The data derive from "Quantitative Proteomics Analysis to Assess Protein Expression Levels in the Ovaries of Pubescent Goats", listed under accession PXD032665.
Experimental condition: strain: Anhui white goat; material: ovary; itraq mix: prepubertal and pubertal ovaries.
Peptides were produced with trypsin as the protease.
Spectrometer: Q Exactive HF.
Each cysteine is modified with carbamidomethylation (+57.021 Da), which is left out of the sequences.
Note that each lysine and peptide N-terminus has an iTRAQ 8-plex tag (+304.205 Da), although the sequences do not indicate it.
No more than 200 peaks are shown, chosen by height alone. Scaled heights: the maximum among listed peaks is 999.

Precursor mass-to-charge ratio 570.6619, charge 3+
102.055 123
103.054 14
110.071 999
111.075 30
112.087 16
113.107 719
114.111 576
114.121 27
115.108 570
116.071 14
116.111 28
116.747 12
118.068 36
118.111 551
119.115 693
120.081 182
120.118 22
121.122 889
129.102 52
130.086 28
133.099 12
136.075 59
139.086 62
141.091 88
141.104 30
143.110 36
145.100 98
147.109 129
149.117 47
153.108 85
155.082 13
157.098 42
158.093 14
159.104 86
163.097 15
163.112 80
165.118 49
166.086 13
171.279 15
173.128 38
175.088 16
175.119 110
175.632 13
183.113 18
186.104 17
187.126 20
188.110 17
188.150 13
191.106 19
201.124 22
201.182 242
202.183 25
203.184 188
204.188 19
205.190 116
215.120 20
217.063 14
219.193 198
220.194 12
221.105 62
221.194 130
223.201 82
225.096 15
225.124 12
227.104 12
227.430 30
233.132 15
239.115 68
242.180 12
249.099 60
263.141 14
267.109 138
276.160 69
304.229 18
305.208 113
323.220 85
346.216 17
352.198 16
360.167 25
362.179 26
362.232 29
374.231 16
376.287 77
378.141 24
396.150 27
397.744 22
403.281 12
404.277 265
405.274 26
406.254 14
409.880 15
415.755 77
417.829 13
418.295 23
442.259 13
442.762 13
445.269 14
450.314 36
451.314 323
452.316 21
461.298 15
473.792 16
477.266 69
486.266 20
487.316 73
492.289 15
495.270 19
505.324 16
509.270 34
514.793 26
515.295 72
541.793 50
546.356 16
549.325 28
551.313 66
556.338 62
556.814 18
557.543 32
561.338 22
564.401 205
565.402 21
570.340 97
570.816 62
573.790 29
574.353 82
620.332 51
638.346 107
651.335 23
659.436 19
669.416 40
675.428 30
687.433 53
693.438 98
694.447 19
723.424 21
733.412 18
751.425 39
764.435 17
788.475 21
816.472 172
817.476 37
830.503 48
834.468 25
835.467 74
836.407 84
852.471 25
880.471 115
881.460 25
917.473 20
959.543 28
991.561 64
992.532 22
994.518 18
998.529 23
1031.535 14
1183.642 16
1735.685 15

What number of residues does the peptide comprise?
Residues: 9.

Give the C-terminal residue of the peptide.
Lysine (K)

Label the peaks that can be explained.
y1: 451.314
y2: 564.401
y3: 693.438
y4: 830.503
y4^2: 415.755
y5: 959.543
b1: 404.277
b2: 551.313
b3: 638.346
b4: 751.425
b5: 880.471
b6^2: 509.270
b7^2: 573.790
y3-H2O: 675.428
b2-CH4SO: 487.316
b3-H2O: 620.332
b4-CH4SO: 687.433
b4-H2O: 733.412
b5-CH4SO: 816.472
a1: 376.287
a5: 852.471
precursor-CH4SO^3: 549.325
int. EHE-H2O: 378.141
int. EHE: 396.150
imm. E: 102.055
imm. H: 110.071
reporter: 113.107
reporter: 114.111
reporter: 114.121
reporter: 115.108
reporter: 116.111
reporter: 118.111
reporter: 119.115
reporter: 120.118
reporter: 121.122
imm. H isotope: 111.075
y1 isotope: 452.316
y2 isotope: 565.402
y3 isotope: 694.447
b5-CH4SO isotope: 817.476

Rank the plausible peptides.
{"VM(+15.99)SIEHEIK": "99%"}

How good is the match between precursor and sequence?
That is an error of -0.3 ppm, since the calculated m/z is 570.6620.

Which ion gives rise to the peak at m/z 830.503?
The ion y4 accounts for m/z 830.503: the last 4 residues (HEIK), charge 1+.